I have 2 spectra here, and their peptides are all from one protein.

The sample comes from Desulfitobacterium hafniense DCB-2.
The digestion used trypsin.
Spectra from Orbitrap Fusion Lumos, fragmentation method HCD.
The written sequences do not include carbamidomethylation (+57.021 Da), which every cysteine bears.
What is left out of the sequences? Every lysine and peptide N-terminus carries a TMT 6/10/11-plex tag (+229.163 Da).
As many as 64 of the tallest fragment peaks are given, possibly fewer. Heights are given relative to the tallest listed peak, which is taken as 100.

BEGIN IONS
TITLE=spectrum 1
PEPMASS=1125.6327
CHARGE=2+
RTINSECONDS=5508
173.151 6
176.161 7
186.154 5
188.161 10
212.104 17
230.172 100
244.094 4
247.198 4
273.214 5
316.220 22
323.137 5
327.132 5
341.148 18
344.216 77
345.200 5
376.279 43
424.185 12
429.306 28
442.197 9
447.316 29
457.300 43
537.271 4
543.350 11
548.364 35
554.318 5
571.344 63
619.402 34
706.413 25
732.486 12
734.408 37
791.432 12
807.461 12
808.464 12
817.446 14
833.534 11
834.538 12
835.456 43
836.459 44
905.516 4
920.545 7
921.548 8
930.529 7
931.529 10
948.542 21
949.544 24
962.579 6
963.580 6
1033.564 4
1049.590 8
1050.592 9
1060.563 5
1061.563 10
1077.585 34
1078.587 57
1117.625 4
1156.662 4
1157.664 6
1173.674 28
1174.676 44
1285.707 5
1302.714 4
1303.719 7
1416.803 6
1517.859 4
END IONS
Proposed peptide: NLNYTLEPNETLATAK
P(correct): 99%
Identified fragments:
| m/z | ion |
|---|---|
| 376.279 | y1 +K |
| 447.316 | y2 +A |
| 548.364 | y3 +T |
| 619.402 | y4 +A |
| 732.486 | y5 +L |
| 833.534 | y6 +T |
| 962.579 | y7 +E |
| 1173.674 | y9 +PN |
| 1302.714 | y10 +E |
| 344.216 | b1 +N |
| 457.300 | b2 +L |
| 571.344 | b3 +N |
| 734.408 | b4 +Y |
| 835.456 | b5 +T |
| 948.542 | b6 +L |
| 1077.585 | b7 +E |
| 554.318 | b3-NH3 |
| 817.446 | b5-H2O |
| 930.529 | b6-H2O |
| 1060.563 | b7-NH3 |
| 316.220 | a1 |
| 429.306 | a2 |
| 543.350 | a3 |
| 706.413 | a4 |
| 807.461 | a5 |
| 920.545 | a6 |
| 1049.590 | a7 |
| 212.104 | int PN |
| 244.094 | int NE |
| 323.137 | int EPN-H2O |
| 341.148 | int EPN |
| 442.197 | int PNET |
| 230.172 | intact tag |
| 808.464 | a5 isotope |
| 834.538 | y6 isotope |
| 836.459 | b5 isotope |
| 921.548 | a6 isotope |
| 949.544 | b6 isotope |
| 963.580 | y7 isotope |
| 1050.592 | a7 isotope |

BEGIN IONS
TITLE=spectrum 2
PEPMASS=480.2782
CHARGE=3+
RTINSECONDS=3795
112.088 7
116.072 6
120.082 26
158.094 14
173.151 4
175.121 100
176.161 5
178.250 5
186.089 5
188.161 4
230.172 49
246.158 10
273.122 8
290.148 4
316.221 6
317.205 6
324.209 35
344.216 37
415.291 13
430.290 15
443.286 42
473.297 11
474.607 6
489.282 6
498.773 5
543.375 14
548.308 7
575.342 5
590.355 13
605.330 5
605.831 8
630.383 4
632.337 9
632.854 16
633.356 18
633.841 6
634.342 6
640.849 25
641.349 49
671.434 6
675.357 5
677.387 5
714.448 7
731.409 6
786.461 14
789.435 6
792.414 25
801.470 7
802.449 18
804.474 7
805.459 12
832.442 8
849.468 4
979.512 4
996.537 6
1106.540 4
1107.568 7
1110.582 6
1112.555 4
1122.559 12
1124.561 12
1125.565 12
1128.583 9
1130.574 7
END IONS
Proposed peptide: NVFSDKDR
P(correct): 99%
Identified fragments:
| m/z | ion |
|---|---|
| 175.121 | y1 +R |
| 290.148 | y2 +D |
| 324.209 | y3++ +K |
| 849.468 | y5 +SD |
| 996.537 | y6 +F |
| 498.773 | y6++ |
| 548.308 | y7++ +V |
| 344.216 | b1 +N |
| 443.286 | b2 +V |
| 590.355 | b3 +F |
| 677.387 | b4 +S |
| 792.414 | b5 +D |
| 575.342 | b6++ +K |
| 632.854 | b7++ +D |
| 158.094 | y1-NH3 |
| 273.122 | y2-NH3 |
| 630.383 | y3-NH3 |
| 832.442 | y5-NH3 |
| 979.512 | y6-NH3 |
| 316.221 | a1 |
| 415.291 | a2 |
| 474.607 | precursor-NH3+++ |
| 473.297 | int DK |
| 675.357 | int SDKD |
| 112.088 | R-NH3 immonium |
| 120.082 | F immonium |
| 230.172 | intact tag |
| 633.356 | b7++ isotope |

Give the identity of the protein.
Rubrerythrin (Dhaf_2304, B8FTA1).

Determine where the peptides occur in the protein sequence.
NLNYTLEPNETLATAK (54-69), NVFSDKDR (70-77).

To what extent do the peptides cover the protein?
24 of 161 residues; coverage 15%.